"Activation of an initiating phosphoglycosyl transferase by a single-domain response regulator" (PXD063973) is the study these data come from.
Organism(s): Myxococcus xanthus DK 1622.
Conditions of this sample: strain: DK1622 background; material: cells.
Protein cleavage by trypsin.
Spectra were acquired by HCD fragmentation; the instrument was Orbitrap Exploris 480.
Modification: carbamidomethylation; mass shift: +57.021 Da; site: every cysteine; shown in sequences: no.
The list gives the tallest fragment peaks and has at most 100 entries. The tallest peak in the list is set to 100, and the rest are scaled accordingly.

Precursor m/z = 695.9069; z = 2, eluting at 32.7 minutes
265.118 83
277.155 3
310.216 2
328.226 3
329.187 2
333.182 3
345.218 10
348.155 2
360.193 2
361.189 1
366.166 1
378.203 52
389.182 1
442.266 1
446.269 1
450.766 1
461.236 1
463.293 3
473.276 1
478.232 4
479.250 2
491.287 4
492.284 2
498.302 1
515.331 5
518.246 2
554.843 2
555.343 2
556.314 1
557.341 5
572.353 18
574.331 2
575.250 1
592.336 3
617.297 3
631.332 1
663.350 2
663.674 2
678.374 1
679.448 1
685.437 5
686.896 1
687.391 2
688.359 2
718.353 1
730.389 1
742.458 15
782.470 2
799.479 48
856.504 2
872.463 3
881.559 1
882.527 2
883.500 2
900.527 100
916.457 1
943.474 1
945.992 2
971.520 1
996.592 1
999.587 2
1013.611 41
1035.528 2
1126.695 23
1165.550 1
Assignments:
515.33,y5
572.35,y6
685.44,y7
742.46,y8
799.48,y9
900.53,y10
450.77,y10^2
1013.61,y11
1126.70,y12
265.12,b2
378.20,b3
491.29,b4
592.34,b5
498.30,y5-NH3
883.50,y10-NH3
996.59,y11-NH3
554.84,y12-H2O^2
555.34,y12-NH3^2
360.19,b3-H2O
473.28,b4-H2O
463.29,a4
686.90,prec-H2O^2
687.39,prec-NH3^2
277.16,int. YL
Peptide candidates:
1. TYLITGGLGGIGLR: 0.99
Molecular formula: C63H107N17O18 | Monoisotopic mass: 1389.7980 Da | Precursor mass error: +0.9 ppm | Explained intensity: 83% | Protein's organism: Myxococcus xanthus | Observed mass: 1389.799 Da